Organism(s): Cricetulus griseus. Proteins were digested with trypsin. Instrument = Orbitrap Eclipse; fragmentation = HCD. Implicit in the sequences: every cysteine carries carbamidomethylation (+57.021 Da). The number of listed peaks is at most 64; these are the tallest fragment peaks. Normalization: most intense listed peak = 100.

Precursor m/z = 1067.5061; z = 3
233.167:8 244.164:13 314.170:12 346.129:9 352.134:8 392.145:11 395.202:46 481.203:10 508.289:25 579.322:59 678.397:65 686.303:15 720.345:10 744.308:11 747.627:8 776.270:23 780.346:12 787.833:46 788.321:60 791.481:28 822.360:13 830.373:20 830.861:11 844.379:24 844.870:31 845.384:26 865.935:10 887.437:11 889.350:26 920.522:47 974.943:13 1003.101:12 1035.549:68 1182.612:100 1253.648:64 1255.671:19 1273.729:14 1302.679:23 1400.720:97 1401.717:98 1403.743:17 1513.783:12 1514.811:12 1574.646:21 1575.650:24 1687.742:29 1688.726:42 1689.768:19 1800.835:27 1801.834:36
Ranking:
#1 ALEENEISEHCFDLIFAFDEIVALGYR, secure
PTMs: only the fixed ones
Elemental formula: C145H214N34O46S
Bonds covered: 14 of 26
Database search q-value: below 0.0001
Order taken from the database: A1-E3, E4-E6, I7-D13, G25-R27
What each peak is:
233.167 8 ?
244.164 13 ?
314.170 12 b3
346.129 9 ?
352.134 8 ?
392.145 11 FDE internal
395.202 46 y3
481.203 10 ?
508.289 25 y4
579.322 59 y5
678.397 65 y6
686.303 15 b6
720.345 10 ?
744.308 11 ?
747.627 8 ?
776.270 23 ?
780.346 12 ?
787.833 46 b13(2+)
788.321 60 ?
791.481 28 y7
822.360 13 ?
830.373 20 ?
830.861 11 ?
844.379 24 b14(2+)
844.870 31 ?
845.384 26 ?
865.935 10 ?
887.437 11 ?
889.350 26 ?
920.522 47 y8
974.943 13 ?
1003.101 12 ?
1035.549 68 y9
1182.612 100 y10
1253.648 64 y11
1255.671 19 ?
1273.729 14 ?
1302.679 23 ?
1400.720 97 y12
1401.717 98 y12 iso1
1403.743 17 ?
1513.783 12 y13
1514.811 12 ?
1574.646 21 b13
1575.650 24 b13 iso1
1687.742 29 b14
1688.726 42 ?
1689.768 19 ?
1800.835 27 b15
1801.834 36 b15 iso1